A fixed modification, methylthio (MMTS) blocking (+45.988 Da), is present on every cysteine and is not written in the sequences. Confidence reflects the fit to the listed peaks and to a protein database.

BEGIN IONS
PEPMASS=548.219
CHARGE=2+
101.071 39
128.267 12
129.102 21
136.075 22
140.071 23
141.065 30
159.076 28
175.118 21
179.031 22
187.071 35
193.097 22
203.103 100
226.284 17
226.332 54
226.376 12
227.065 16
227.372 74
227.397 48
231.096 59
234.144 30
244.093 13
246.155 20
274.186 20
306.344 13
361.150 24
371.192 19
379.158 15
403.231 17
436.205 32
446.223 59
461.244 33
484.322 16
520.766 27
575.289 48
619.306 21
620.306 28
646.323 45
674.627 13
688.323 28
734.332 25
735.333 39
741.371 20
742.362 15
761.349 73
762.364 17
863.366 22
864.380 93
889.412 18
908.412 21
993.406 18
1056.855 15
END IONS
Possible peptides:
  GCQDANSQAR, 0.99
Modifications: only the fixed ones | Calculated monoisotopic mass: 1094.4233 Da | Neutral mass: 1094.423 Da
Fragment ions:
m/z 101.071: imm(Q)
m/z 175.118: y1
m/z 179.031: a2
m/z 246.155: y2
m/z 436.205: y8-H2O²⁺
m/z 461.244: y4
m/z 575.289: y5
m/z 646.323: y6
m/z 761.349: y7
m/z 889.412: y8

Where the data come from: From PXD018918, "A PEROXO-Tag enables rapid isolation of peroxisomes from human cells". The sample was obtained from Homo sapiens. The sample: strain: HEK293T; material: whole-cell lysate; extract: none (whole-cell digest); pool: Control-PEROXO and HA-PEROXO cells combined, high pH fractionated. Digestion enzyme: trypsin. For these measurements the instrument was Q Exactive HF-X.